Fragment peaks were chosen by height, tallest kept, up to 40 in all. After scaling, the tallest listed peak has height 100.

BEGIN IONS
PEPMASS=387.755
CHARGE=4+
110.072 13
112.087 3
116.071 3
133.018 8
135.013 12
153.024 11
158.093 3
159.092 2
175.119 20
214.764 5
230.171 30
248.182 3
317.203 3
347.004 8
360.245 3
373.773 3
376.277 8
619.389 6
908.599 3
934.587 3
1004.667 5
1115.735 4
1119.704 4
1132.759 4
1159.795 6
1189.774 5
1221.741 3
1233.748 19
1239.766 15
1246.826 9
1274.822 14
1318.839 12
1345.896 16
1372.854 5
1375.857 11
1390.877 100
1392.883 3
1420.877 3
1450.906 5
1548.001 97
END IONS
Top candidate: (tmt)-WSK(tmt)GK(tmt)VR, very likely, 90%
Calculated mass: 1546.9916 Da
Bond coverage: 3 of 6
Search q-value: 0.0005
Source protein: Small ribosomal subunit protein eS25 (RPS25, P62851)
Position in protein: 35-41
Observed mass: 1546.991 Da
Residues whose order the peaks leave open: S2-K5
Assignments:
imm(R-NH3) 112.087
y1-NH3 158.093
imm(W) 159.092
y1 175.119
whole tag 230.171
y6-NH3 1115.735
y6 1132.759
a5 1246.826
b5 1274.822
parent 1548.001

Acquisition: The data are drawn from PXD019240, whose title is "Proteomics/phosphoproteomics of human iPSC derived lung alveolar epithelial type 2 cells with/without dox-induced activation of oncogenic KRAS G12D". This sample is of Homo sapiens origin. Recorded for this sample: strain: iPSC line with NKX2-1 GFP and SFTPC tdTomato reporters; material: iPSC-derived alveolar epithelial type 2 cells; genotype: doxycycline-inducible KRAS G12D in AAVS1; extract: whole proteome; tmt mix: doxycycline vs vehicle. The enzyme used for digestion was trypsin. These spectra were measured on Q Exactive HF-X. Fragment peaks have been charge-reduced to 1+ wherever their charge could be determined.